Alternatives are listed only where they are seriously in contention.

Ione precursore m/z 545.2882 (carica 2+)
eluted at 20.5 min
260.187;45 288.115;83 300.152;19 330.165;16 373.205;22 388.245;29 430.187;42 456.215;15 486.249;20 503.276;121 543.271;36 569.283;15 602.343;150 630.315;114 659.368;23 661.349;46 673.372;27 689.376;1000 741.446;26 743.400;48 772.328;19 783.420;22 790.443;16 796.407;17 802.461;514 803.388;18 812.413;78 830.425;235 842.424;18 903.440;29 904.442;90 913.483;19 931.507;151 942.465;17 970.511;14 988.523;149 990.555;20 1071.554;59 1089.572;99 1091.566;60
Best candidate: TGEISVDQLK
Confidence: secure, 99%
Calculated monoisotopic mass: 1088.5714 Da
Precursor error: -8.7 ppm
Taxon: Periconia digitata
Precursor neutral mass: 1088.562 Da
Peptide ends: one end was not made by the enzyme
Order taken from the database: Q8-K10
Assignments:
260.187;45 [none] 288.115;83 [b3+] 300.152;19 [int GEI] 330.165;16 [int EIS] 373.205;22 [none] 388.245;29 [y3+] 430.187;42 [int SVDQ] 456.215;15 [none] 486.249;20 [y4-NH3+] 503.276;121 [y4+] 543.271;36 [none] 569.283;15 [b6-H2O+] 602.343;150 [y5+] 630.315;114 [none] 659.368;23 [none] 661.349;46 [none] 673.372;27 [none] 689.376;1000 [y6+] 741.446;26 [none] 743.400;48 [none] 772.328;19 [none] 783.420;22 [none] 790.443;16 [none] 796.407;17 [none] 802.461;514 [y7+] 803.388;18 [none] 812.413;78 [none] 830.425;235 [none] 842.424;18 [none] 903.440;29 [none] 904.442;90 [none] 913.483;19 [y8-H2O+] 931.507;151 [y8+] 942.465;17 [none] 970.511;14 [y9-H2O+] 988.523;149 [y9+] 990.555;20 [none] 1071.554;59 [none] 1089.572;99 [precursor+] 1091.566;60 [none]

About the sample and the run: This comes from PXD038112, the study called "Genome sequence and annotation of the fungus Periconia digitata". Sampled organism(s): Periconia digitata. Sample conditions: strain: Y3 (CNCM I-4278); material: mycelium. enzyme=trypsin. The mass spectrometer was timsTOF Pro.